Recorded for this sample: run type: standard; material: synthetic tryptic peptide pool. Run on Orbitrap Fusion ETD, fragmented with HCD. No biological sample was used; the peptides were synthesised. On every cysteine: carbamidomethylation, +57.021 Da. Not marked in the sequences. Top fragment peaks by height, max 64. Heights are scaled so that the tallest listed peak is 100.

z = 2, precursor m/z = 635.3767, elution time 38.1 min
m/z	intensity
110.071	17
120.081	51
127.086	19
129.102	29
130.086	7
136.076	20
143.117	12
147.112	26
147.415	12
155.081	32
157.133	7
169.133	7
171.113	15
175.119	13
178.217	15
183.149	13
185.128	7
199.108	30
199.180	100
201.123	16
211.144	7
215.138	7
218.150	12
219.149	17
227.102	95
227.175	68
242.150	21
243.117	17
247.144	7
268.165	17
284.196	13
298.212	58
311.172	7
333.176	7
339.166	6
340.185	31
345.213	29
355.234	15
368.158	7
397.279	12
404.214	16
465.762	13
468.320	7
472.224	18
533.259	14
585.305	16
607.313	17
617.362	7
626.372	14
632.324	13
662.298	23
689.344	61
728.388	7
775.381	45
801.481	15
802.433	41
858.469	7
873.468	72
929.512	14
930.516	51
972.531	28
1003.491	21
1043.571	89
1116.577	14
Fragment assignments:
  199.180 a2
  1043.571 y11
  873.468 y9
  227.175 b2
  689.344 y7
  298.212 b3
  802.433 y8
  129.102 y1-H2O
  972.531 y10
  147.112 y1
  242.150 int(AVA)
  404.214 y4
  201.123 y2-NH3
  355.234 int(IAVA)
  171.113 int(AV)
  533.259 y5
  626.372 p-H2O^2
  632.324 y6
  284.196 int(IAV)
  218.150 y2
  397.279 b4
  143.117 int(AV-CO)
  130.086 y1-NH3
  157.133 int(IA-CO)
  185.128 int(IA)
  468.320 b5
Proposed peptide: IIAVALGVEGEAK, near certain, 99%
Modifications: none
Chemical formula: C57H100N14O18
Monoisotopic mass: 1268.7340 Da
Matched intensity: 51%
Precursor neutral mass: 1268.739 Da
Termini: one end was not made by the enzyme
Order not shown by the fragments: G10-E11